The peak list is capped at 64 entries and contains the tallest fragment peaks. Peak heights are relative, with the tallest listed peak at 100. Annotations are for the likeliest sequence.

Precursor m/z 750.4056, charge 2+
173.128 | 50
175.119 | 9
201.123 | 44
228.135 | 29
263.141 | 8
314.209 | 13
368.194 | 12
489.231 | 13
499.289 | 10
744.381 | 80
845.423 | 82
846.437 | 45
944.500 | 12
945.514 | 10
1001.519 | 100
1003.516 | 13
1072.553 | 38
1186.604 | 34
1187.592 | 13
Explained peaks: 175.119: y1 | 744.381: y7 | 845.423: y8 | 944.500: y9 | 1001.519: y10 | 1072.553: y11 | 1186.604: y12 | 201.123: b2 | 314.209: b3 | 499.289: b5 | 173.128: a2 | 228.135: internal-LN
Match: SLLNAGVTPC[Propionamide]GLGAR
ID confidence: leaning, 70%
Not ruled out: another sequence or form (doubtful, 30%)
Neutral mass: 1498.797 Da

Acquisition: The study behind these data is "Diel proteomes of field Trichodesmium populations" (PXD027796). Sample conditions: organism: Trichodesmium; material: colonies of mixed morphology; setting: open ocean surface, subtropical Atlantic; extract: SDS protein extract, tryptic digest. Digestion was done with trypsin. MS used: Q Exactive HF.